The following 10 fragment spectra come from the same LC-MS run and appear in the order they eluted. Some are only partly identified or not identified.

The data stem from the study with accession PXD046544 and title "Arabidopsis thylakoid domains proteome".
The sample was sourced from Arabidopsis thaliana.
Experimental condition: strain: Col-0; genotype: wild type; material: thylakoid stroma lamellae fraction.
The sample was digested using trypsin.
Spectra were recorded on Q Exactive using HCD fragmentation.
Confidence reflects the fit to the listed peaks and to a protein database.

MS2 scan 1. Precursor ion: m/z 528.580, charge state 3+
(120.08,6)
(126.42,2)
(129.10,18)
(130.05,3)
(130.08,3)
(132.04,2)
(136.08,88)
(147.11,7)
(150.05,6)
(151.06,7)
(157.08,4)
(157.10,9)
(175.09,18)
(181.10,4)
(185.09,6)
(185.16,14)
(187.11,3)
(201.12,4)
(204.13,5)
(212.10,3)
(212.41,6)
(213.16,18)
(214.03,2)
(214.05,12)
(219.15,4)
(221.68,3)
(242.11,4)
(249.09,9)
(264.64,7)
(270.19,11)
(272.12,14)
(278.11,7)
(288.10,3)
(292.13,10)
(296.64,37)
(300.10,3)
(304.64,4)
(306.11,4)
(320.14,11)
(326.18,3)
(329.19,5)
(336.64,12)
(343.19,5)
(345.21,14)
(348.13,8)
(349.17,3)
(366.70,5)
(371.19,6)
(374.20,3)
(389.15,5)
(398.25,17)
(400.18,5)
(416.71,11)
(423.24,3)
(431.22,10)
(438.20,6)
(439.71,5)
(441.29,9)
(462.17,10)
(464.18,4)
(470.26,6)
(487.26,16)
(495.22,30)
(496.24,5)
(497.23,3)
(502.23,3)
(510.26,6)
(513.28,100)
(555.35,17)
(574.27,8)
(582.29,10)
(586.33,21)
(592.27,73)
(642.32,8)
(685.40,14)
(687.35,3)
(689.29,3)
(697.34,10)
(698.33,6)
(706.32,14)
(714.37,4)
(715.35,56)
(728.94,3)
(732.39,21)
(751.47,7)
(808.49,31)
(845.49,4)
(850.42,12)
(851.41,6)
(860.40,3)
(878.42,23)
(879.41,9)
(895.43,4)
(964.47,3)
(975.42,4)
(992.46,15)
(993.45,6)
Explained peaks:
147.11 y1
204.13 y2
438.20 y4
495.22 y5
592.27 y6
296.64 y6++
706.32 y7
270.19 b2
398.25 b3
513.28 b4
715.35 b5
878.42 b6
439.71 b6++
992.46 b7
129.10 y1-H2O
130.08 y1-NH3
187.11 y2-NH3
374.20 y4-CH4SO
431.22 y5-CH4SO
574.27 y6-H2O
264.64 y6-CH4SO++
642.32 y7-CH4SO
689.29 y7-NH3
697.34 b5-H2O
698.33 b5-NH3
349.17 b5-H2O++
860.40 b6-H2O
975.42 b7-NH3
850.42 a6
242.11 internal-PGS
278.11 internal-YN
389.15 internal-PGSM[+15.9949]
136.08 imm. Y
Hits:
* RLQDW[+15.9949]YNPGSM[+15.9949]GK - 0.90
Modifications: oxidation on W5 and oxidation on M11
Monoisotopic mass: 1582.7198 Da
From protein: Photosystem I chlorophyll a/b-binding protein 3-1, chloroplastic (LHCA3, Q9SY97)
Residues: 170-182

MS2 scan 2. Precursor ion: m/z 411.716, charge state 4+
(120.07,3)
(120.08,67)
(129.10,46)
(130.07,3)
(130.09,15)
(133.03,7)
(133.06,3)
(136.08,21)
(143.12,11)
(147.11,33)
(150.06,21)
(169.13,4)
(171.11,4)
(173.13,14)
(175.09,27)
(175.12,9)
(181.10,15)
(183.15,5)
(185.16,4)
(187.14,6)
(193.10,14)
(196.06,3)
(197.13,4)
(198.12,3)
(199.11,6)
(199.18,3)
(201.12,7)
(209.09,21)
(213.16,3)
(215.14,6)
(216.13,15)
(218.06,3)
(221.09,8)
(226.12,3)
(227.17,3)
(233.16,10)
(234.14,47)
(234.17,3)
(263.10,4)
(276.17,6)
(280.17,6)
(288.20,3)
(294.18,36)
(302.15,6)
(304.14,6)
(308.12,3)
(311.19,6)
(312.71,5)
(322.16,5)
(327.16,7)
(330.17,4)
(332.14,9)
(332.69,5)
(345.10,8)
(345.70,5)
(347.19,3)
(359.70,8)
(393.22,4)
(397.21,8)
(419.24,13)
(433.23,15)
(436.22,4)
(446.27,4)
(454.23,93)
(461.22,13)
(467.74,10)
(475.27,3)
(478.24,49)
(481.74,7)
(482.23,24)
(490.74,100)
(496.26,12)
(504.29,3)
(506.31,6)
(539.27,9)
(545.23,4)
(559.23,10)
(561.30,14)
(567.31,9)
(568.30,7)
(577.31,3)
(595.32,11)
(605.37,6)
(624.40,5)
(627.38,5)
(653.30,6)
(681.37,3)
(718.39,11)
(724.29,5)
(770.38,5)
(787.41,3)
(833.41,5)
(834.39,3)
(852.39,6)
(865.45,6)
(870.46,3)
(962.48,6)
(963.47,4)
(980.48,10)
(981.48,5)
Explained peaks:
147.11 y1
234.14 y2
397.21 y3
199.11 y3++
454.23 y4
567.31 y5
332.69 y6++
129.10 b2++
718.39 b7
359.70 b7++
865.45 b8
433.23 b8++
980.48 b9
490.74 b9++
539.27 b10++
130.09 y1-NH3
216.13 y2-H2O
436.22 y4-H2O
962.48 b9-H2O
481.74 b9-H2O++
482.23 b9-NH3++
143.12 internal-LG-CO
171.11 internal-LG
193.10 internal-GY-CO
221.09 internal-GY
263.10 internal-FD
308.12 internal-GYS
120.08 imm. F
136.08 imm. Y
Hits:
* KKYP[+15.9949]GGAFDPLGYSK - 0.70

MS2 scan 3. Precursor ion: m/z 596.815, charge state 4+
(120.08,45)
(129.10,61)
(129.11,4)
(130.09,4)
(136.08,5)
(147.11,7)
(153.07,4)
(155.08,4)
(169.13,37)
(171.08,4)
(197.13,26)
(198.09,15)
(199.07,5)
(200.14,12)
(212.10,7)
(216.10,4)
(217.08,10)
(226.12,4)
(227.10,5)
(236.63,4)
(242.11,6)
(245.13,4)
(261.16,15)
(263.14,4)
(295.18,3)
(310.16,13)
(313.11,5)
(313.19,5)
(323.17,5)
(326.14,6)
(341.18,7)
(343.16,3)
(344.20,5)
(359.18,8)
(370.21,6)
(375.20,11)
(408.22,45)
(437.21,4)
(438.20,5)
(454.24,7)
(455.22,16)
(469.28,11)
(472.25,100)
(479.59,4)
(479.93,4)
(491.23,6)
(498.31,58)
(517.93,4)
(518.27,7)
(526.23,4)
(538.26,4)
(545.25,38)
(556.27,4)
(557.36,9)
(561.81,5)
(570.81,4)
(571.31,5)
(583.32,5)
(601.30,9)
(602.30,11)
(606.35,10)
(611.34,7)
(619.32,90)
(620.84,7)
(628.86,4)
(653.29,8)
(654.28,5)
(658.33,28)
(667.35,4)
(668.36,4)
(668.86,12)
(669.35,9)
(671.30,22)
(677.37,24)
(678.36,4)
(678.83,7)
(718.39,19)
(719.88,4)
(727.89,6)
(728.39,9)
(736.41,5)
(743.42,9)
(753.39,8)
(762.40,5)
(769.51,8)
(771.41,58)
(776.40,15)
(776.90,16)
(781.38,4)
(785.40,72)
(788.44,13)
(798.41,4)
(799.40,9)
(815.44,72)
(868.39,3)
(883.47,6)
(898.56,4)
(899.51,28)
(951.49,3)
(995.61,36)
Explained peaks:
147.11 y1
261.16 y2
375.20 y3
472.25 y4
236.63 y4++
619.32 y5
310.16 y5++
718.39 y6
815.44 y7
408.22 y7++
359.18 b2
545.25 b4
658.33 b5
771.41 b6
899.51 b7
570.81 b10++
677.37 b12++
727.89 b13++
785.40 b14++
883.47 b16++
129.10 y1-H2O
130.09 y1-NH3
454.24 y4-H2O
455.22 y4-NH3
602.30 y5-NH3
798.41 y7-NH3
561.81 b10-H2O++
611.34 b11-H2O++
668.36 b12-H2O++
668.86 b12-NH3++
776.40 b14-H2O++
129.11 a1
743.42 a6
155.08 internal-PG
169.13 internal-PV-CO
197.13 internal-PV
198.09 internal-NT-H2O
199.07 internal-TD-H2O
212.10 internal-PN
216.10 internal-NT
217.08 internal-TD
242.11 internal-PGS
245.13 internal-FP
326.14 internal-PNN
341.18 internal-PGSV
344.20 internal-PVF
370.21 internal-KPGS
556.27 internal-PGSVNT
120.08 imm. F
571.31 b10++ 13C
776.90 b14-H2O++ 13C
Hits:
* RW[+15.9949]ADIIKPGSVNTDPVFPNNK - 0.70

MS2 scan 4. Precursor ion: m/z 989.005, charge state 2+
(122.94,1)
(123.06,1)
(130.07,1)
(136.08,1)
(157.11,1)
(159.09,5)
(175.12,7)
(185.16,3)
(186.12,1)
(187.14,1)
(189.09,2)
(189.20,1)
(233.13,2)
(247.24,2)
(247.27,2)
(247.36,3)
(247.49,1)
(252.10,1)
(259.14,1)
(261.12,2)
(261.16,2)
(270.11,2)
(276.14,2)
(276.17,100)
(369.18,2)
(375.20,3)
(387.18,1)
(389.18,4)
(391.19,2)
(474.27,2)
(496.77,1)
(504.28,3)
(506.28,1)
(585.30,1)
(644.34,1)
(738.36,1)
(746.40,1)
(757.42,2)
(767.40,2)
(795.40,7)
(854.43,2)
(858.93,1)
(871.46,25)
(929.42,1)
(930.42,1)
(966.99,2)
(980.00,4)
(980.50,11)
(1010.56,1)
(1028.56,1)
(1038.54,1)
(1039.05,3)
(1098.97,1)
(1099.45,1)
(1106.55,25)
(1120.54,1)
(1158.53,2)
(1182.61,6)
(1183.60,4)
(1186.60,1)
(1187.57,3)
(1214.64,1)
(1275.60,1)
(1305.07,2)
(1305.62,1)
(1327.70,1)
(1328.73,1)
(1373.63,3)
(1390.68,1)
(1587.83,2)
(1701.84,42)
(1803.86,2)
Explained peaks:
175.12 y1
276.17 y2
391.19 y3
757.42 y7
871.46 y8
1182.61 y11
858.93 y16++
261.16 b2
375.20 b3
474.27 b4
795.40 b7
1106.55 b10
1390.68 b13
1701.84 b16
157.11 y1-H2O
259.14 y2-NH3
854.43 y8-NH3
1373.63 y13-NH3
767.40 a7
980.00 prec-H2O++
980.50 prec-NH3++
369.18 internal-GPVD
Hits:
* IFNVLGEPVDNLGPVDTR with a sodium ion in place of a proton (+21.982 Da); the site is not settled - 0.90
From protein: ATP synthase subunit beta, chloroplastic (atpB, P19366)
Residues: 110-127

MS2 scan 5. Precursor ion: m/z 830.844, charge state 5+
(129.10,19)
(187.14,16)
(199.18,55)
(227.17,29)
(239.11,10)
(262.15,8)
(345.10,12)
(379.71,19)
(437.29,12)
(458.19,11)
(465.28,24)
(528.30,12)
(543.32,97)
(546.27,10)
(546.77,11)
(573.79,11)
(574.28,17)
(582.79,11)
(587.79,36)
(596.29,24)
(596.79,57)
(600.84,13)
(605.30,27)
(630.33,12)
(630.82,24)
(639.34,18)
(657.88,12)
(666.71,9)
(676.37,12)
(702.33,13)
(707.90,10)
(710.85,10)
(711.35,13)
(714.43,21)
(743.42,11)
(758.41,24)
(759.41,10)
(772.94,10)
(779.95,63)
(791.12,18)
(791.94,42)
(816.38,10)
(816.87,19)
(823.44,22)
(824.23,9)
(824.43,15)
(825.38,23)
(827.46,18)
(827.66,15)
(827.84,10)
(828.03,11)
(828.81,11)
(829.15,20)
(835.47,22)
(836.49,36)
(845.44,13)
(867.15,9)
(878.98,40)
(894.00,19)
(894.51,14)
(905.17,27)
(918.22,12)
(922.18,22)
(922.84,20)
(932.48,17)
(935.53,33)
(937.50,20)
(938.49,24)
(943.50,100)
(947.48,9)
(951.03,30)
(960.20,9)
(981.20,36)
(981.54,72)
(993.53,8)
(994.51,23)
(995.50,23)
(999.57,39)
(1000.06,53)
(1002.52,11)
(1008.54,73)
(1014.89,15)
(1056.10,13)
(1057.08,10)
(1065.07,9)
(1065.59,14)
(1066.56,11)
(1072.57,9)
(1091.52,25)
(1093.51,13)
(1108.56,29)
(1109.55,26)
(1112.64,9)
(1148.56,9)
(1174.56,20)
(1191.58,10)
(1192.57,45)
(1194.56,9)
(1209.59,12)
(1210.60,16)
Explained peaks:
543.32 y10++
600.84 y11++
707.90 y13++
743.42 y14++
791.94 y15++
528.30 y15+++
835.47 y16++
878.98 y17++
935.53 y18++
999.57 y19++
666.71 y19+++
1056.10 y20++
1112.64 y21++
791.12 y22+++
828.81 y23+++
867.15 y24+++
905.17 y25+++
943.50 y26+++
981.20 y27+++
1014.89 y28+++
227.17 b2
465.28 b4
676.37 b6
823.44 b7
937.50 b8
994.51 b9
1108.56 b10
1209.59 b11
605.30 b11++
1091.52 b10-NH3
546.27 b10-NH3++
1191.58 b11-H2O
1192.57 b11-NH3
596.29 b11-H2O++
596.79 b11-NH3++
710.85 b13-NH3++
825.38 b15-NH3++
199.18 a2
437.29 a4
239.11 internal-TH
345.10 internal-DND
458.19 internal-LDND
546.77 b10-NH3++ 13C
711.35 b13-NH3++ 13C
829.15 y23+++ 13C
981.54 y27+++ 13C
1210.60 b11 13C
Hits:
* IITHPNFNGNTLDNDIM[+15.9949]LIKLSSPATLN[+0.9840]SRVATVSLPR - 0.98
Modifications: oxidation on M17 and deamidation on N28
Monoisotopic mass: 4149.1892 Da
From protein: Trypsin (P00761)
Residues: 78-115

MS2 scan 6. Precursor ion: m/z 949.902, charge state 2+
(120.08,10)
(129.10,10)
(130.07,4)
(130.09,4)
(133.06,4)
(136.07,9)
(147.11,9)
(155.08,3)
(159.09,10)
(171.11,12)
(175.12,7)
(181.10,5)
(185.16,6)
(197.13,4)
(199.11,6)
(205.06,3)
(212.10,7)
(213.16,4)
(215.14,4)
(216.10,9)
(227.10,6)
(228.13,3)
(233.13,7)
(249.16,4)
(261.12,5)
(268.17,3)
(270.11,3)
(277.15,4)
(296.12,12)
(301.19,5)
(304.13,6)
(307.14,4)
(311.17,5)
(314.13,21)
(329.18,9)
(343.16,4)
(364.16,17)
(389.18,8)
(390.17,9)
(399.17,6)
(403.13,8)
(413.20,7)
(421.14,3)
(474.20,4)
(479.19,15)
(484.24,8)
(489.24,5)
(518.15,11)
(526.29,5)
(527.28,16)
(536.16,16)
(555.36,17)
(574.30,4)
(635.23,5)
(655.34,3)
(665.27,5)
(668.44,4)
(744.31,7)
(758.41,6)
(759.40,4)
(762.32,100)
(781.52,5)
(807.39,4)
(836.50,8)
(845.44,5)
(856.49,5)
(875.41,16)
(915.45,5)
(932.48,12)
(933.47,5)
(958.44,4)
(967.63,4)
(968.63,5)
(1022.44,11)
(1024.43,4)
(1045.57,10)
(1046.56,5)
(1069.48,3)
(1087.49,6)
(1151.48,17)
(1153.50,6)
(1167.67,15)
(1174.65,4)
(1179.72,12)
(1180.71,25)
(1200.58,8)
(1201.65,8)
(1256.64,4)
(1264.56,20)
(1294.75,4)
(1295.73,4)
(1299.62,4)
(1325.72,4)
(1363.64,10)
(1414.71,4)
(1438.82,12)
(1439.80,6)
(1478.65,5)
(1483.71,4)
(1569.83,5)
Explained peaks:
147.11 y1
307.14 y2
364.16 y3
479.19 y4
665.27 y5
762.32 y6
875.41 y7
1022.44 y8
1151.48 y9
1264.56 y10
1363.64 y11
1478.65 y12
421.14 b4
536.16 b5
635.23 b6
129.10 y1-H2O
130.09 y1-NH3
744.31 y6-H2O
958.44 y8-CH4SO
403.13 b4-H2O
518.15 b5-H2O
296.12 internal-PTD-H2O
314.13 internal-PTD
390.17 internal-LEM[+15.9949]
399.17 internal-PWD
413.20 internal-PTDV
489.24 internal-VLEM[+15.9949]
526.29 internal-PTDVL
159.09 imm. W
Hits:
* AC[+47.9847]PTDVLEM[+15.9949]IPWDGC[+57.0215]K - 0.85
Modifications: trioxidation on C2, oxidation on M9 and carbamidomethylation on C15
Monoisotopic mass: 1897.7896 Da
From protein: Photosystem I iron-sulfur center (psaC, P62090)
Residues: 20-35

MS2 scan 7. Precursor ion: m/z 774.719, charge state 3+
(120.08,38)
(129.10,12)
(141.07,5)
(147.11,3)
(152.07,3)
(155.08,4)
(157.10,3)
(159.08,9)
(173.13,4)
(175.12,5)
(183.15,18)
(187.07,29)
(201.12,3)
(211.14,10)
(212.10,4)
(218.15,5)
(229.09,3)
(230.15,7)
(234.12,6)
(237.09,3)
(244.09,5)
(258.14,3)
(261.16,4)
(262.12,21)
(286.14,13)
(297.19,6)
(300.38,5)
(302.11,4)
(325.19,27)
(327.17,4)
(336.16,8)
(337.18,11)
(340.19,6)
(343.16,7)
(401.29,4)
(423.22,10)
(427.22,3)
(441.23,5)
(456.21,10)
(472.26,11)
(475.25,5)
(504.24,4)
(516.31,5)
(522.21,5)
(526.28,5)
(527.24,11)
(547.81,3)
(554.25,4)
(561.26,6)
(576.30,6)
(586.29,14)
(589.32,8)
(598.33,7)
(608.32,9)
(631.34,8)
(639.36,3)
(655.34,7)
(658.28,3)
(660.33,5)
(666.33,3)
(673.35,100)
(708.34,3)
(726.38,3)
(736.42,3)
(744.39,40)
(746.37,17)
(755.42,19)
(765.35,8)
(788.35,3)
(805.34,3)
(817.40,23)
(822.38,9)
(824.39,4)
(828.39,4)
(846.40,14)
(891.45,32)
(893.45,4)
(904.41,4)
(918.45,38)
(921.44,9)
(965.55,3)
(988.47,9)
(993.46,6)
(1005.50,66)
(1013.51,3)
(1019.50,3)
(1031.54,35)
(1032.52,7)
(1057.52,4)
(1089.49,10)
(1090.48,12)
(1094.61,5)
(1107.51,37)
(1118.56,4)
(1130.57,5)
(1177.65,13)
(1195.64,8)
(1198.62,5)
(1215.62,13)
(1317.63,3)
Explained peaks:
147.11 y1
218.15 y2
475.25 y4
576.30 y5
673.35 y6
337.18 y6++
744.39 y7
891.45 y8
1005.50 y9
1215.62 y11
608.32 y11++
187.07 b2
286.14 b3
343.16 b4
846.40 b9
993.46 b10
1107.51 b11
1317.63 b13
129.10 y1-H2O
201.12 y2-NH3
655.34 y6-H2O
726.38 y7-H2O
988.47 y9-NH3
1198.62 y11-NH3
658.28 b7-H2O
828.39 b9-H2O
1089.49 b11-H2O
1090.48 b11-NH3
159.08 a2
258.14 a3
157.10 internal-VG
183.15 internal-PL-CO
211.14 internal-PL
212.10 internal-NP
234.12 internal-FN-CO
262.12 internal-FN
325.19 internal-NPL
327.17 internal-PTQ
456.21 internal-PTQE
472.26 internal-IFNP
527.24 internal-PTQEA
120.08 imm. F
Hits:
* GEVGYP[+15.9949]GGIFNPLNFAPTQEAK - 0.60

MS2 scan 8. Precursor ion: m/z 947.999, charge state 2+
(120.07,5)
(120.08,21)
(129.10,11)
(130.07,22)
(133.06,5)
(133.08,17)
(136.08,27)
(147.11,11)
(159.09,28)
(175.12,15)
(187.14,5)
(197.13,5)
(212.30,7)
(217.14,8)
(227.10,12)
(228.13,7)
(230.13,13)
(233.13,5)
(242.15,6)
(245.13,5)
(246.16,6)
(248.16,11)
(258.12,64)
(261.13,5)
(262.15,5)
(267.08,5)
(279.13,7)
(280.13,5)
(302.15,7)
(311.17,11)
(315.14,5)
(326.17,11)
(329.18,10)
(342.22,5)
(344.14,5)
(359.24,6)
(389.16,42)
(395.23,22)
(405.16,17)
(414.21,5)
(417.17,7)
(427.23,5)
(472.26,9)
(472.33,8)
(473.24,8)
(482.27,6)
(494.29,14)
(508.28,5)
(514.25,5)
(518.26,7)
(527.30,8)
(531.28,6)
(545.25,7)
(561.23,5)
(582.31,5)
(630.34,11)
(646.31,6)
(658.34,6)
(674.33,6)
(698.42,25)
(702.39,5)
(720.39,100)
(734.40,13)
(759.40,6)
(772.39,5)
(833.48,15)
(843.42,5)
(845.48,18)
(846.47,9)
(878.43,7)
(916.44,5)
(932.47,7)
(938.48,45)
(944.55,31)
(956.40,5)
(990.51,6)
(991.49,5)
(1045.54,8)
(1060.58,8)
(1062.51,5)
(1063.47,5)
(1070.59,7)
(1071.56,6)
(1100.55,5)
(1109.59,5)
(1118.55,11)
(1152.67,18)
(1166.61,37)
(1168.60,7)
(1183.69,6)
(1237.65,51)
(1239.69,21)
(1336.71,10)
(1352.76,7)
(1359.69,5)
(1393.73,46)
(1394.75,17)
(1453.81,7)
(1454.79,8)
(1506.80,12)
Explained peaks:
147.11 y1
248.16 y2
395.23 y3
494.29 y4
720.39 y6
833.48 y7
1109.59 y9
1166.61 y10
1237.65 y11
1336.71 y12
1393.73 y13
258.12 b2
389.16 b3
658.34 b6
1062.51 b10
129.10 y1-H2O
702.39 y6-H2O
230.13 a2
217.14 internal-ML-CO
227.10 internal-PE
228.13 internal-GVA
245.13 internal-ML
302.15 internal-MLG
326.17 internal-PEV
473.24 internal-PEVF
120.08 imm. F
159.09 imm. W
Hits:
* WAMLGVAGM[+31.9898]LLPEVFTK - 0.90
Modifications: dioxidation on M9
Monoisotopic mass: 1893.9733 Da
From protein: Chlorophyll a-b binding protein 4, chloroplastic (LHCA4, P27521)
Residues: 102-118

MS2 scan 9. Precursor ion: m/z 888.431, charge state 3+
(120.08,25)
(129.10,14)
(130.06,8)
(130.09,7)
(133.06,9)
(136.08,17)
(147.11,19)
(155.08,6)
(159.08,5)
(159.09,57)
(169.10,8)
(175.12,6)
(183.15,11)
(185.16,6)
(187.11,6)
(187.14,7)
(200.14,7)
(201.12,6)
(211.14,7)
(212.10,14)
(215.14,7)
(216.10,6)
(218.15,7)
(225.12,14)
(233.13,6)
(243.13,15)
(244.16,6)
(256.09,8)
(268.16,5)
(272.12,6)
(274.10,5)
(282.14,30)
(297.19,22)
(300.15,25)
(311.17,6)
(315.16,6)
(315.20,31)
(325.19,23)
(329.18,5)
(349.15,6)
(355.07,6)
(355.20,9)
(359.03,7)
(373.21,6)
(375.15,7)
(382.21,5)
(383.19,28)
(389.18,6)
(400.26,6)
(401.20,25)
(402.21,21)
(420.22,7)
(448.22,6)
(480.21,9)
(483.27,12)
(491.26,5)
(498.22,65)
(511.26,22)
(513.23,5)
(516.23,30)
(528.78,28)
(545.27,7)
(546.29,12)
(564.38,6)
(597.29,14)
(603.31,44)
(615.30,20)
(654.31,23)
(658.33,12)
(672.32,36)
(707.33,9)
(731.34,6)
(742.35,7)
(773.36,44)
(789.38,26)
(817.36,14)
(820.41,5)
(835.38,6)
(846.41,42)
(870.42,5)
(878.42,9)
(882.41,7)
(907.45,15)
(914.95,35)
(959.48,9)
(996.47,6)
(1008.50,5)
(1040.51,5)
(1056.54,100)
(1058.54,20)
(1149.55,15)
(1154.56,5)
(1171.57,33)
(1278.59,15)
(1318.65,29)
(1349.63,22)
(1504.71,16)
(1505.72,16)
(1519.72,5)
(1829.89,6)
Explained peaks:
147.11 y1
218.15 y2
315.20 y3
546.29 y6
603.31 y7
789.38 y8
846.41 y9
959.48 y10
1056.54 y11
528.78 y11++
1171.57 y12
1318.65 y13
1504.71 y14
914.95 y18++
243.13 b2
300.15 b3
401.20 b4
516.23 b5
615.30 b6
672.32 b7
835.38 b8
129.10 y1-H2O
130.09 y1-NH3
200.14 y2-H2O
201.12 y2-NH3
297.19 y3-H2O
1154.56 y12-NH3
225.12 b2-H2O
282.14 b3-H2O
383.19 b4-H2O
498.22 b5-H2O
597.29 b6-H2O
654.31 b7-H2O
817.36 b8-H2O
215.14 a2
155.08 internal-PG
159.08 internal-TG
169.10 internal-PA
183.15 internal-PL-CO
211.14 internal-PL
212.10 internal-PGG
256.09 internal-GTD-H2O
268.16 internal-PLG
272.12 internal-DVG
274.10 internal-GTD
325.19 internal-PGGL
375.15 internal-TGTD
511.26 internal-PGGLW
658.33 internal-PGGLWF
120.08 imm. F
136.08 imm. Y
159.09 imm. W
1505.72 y14 13C
Hits:
* [+27.9949]-LTGTDVGYPGGLWFDPLGWGSGSPAK - 0.85
Modifications: formylation on the N-terminus
Monoisotopic mass: 2662.2704 Da

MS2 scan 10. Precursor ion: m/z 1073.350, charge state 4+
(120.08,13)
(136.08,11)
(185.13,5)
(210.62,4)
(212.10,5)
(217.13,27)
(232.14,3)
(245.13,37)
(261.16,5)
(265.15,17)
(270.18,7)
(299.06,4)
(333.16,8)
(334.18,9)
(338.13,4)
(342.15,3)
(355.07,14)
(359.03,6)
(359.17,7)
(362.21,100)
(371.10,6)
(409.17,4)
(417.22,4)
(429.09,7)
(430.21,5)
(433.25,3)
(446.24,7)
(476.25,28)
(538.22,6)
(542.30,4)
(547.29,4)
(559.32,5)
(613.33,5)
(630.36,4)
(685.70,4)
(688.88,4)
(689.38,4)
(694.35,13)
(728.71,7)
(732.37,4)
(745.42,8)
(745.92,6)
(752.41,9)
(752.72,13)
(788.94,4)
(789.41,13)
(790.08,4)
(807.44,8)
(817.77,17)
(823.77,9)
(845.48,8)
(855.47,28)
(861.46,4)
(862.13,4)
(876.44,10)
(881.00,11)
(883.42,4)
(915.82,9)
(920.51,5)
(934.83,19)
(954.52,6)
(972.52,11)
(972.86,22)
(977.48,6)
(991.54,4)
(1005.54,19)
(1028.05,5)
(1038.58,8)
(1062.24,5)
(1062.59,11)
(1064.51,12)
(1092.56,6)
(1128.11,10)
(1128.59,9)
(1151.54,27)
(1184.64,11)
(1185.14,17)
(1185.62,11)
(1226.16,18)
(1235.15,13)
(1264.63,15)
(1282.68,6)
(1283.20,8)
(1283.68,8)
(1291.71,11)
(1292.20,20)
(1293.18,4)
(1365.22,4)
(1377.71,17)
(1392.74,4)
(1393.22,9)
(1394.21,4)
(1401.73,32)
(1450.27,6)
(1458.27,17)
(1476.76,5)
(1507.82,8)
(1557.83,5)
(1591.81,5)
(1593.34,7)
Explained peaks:
265.15 y2
362.21 y3
476.25 y4
547.29 y5
694.35 y6
807.44 y7
920.51 y8
991.54 y9
1185.62 b22++
862.13 b24+++
338.13 b3-H2O
409.17 b4-H2O
538.22 b5-H2O
1264.63 b12-NH3
688.88 b13-H2O++
689.38 b13-NH3++
745.42 b14-H2O++
745.92 b14-NH3++
788.94 b15-H2O++
845.48 b16-H2O++
881.00 b17-H2O++
954.52 b18-H2O++
1283.68 b24-H2O++
1365.22 b25-H2O++
1450.27 b27-H2O++
270.18 internal-GLV
333.16 internal-FAN
359.17 internal-NPF
430.21 internal-FANP
433.25 internal-YGLV
446.24 internal-LFAN
120.08 imm. F
136.08 imm. Y
Hits:
* Q[+0.9840]PEAEGKIRGTLLLSLAFMEALTIYGLVVALALLFANPFV - 0.55
* QPEAEGKIRGTLLLSLAFMEALTIYGLVVALALLFANPFV isolated at M+1 - 0.30
A deamidated peptide is hard to tell from a heavier isotope of the unmodified one.
From protein: ATP synthase subunit c, chloroplastic (atpH, P56760)
Residues: 42-81